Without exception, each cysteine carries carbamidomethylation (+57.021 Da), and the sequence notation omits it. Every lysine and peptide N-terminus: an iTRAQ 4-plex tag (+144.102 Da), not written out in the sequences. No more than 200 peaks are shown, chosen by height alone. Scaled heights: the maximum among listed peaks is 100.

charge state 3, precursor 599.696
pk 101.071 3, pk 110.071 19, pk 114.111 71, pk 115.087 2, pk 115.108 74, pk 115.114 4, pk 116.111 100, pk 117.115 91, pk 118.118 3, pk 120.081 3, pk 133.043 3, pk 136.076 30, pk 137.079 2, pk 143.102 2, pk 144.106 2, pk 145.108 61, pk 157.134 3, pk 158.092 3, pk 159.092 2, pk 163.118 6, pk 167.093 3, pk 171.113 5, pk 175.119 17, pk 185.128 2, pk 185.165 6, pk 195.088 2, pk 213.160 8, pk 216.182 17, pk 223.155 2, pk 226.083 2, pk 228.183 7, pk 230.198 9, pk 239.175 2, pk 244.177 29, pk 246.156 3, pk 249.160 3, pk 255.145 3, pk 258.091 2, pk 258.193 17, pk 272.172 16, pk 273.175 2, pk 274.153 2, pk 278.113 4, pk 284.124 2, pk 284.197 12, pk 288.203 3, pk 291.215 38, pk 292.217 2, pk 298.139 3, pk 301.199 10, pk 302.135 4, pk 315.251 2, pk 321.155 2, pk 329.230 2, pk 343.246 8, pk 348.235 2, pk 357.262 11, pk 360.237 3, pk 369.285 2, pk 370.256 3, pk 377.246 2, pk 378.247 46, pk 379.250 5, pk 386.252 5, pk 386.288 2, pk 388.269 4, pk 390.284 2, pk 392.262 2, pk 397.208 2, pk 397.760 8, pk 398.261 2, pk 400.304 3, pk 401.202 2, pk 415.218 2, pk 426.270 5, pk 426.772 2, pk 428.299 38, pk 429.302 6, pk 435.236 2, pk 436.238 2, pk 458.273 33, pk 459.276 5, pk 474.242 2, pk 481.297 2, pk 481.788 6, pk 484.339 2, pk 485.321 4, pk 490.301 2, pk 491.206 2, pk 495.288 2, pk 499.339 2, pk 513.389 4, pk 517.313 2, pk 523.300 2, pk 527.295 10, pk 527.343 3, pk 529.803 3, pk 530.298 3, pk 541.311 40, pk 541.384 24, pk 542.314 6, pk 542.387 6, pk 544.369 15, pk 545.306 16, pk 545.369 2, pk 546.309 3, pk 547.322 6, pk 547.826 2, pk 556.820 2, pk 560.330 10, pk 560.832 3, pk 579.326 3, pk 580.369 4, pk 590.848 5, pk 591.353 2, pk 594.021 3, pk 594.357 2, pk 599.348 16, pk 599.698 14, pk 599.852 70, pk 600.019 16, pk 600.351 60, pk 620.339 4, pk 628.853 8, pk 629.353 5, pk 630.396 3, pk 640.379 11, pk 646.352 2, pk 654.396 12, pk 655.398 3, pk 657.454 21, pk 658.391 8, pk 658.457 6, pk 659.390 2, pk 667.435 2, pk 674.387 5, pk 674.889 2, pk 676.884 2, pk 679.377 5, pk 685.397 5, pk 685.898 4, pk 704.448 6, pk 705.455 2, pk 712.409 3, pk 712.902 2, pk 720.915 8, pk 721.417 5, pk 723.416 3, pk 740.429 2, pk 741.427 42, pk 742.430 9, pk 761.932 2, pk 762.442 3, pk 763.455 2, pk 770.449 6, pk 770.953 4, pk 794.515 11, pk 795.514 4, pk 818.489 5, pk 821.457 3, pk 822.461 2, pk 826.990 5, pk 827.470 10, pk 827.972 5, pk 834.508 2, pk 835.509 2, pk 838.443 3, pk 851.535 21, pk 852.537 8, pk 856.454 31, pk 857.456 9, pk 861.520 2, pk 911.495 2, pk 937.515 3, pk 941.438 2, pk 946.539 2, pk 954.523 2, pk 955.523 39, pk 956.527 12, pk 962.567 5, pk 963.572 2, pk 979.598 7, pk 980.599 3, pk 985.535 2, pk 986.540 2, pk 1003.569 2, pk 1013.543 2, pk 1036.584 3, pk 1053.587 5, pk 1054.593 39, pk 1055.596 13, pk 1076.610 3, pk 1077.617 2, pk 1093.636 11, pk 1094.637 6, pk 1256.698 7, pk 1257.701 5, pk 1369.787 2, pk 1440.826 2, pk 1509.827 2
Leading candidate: LVALYNQGHIKPR, probability 0.99
Modifications: only the fixed ones
Formula: C77[13C]6H137N23[15N]2O19
Cleavages seen: 12 of 12
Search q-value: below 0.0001
Source protein: Synaptic vesicle membrane protein VAT-1 homolog (Vat1, Q62465)
Protein positions: 358-370
Protein's organism: Mus musculus
Ion assignments: imm(Q) at 101.071; imm(H) at 110.071; reporter at 114.111; reporter at 115.108; reporter at 115.114; reporter at 116.111; reporter at 117.115; reporter isotope at 118.118; imm(Y) at 136.076; imm(Y) isotope at 137.079; whole tag at 145.108; y1-NH3 at 158.092; y1 at 175.119; a1 at 230.198; y2-NH3 at 255.145; b1 at 258.193; y2 at 272.172; y2 isotope at 273.175; internal-VAL at 284.197; y4++ at 329.230; b2 at 357.262; y5++ at 397.760; y5++ isotope at 398.261; a3 at 400.304; y6++ at 426.270; y6++ isotope at 426.772; b3 at 428.299; b3 isotope at 429.302; y7-NH3++ at 481.788; y7++ at 490.301; a4 at 513.389; y3-NH3 at 527.343; b4 at 541.384; b4 isotope at 542.387; y3 at 544.369; y3 isotope at 545.369; y8++ at 547.322; y8++ isotope at 547.826; internal-GHIK at 580.369; p-NH3+++ at 594.021; p-NH3+++ isotope at 594.357; p+++ at 599.698; y9-NH3++ at 620.339; y9++ at 628.853; y9++ isotope at 629.353; y4 at 657.454; y4 isotope at 658.457; y10-NH3++ at 676.884; y10++ at 685.397; y10++ isotope at 685.898; b5 at 704.448; b5 isotope at 705.455; y11++ at 720.915; y11++ isotope at 721.417; y12-NH3++ at 761.932; b11++ at 763.455; y12++ at 770.449; y12++ isotope at 770.953; y5 at 794.515; y5 isotope at 795.514; b6 at 818.489; y6-NH3 at 834.508; y6-NH3 isotope at 835.509; y6 at 851.535; y6 isotope at 852.537; y7-NH3 at 962.567; y7-NH3 isotope at 963.572; y7 at 979.598; y7 isotope at 980.599; b8 at 1003.569; y8-NH3 at 1076.610; y8-NH3 isotope at 1077.617; y8 at 1093.636; y8 isotope at 1094.637; y9 at 1256.698; y9 isotope at 1257.701; y10 at 1369.787; y11 at 1440.826

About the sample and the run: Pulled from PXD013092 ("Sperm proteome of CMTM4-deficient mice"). Sample: Mus musculus. Experimental condition: material: sperm; itraq mix: Cmtm4 knockout and wild type. Protein digestion was performed with trypsin. Note that the instrument was Q Exactive.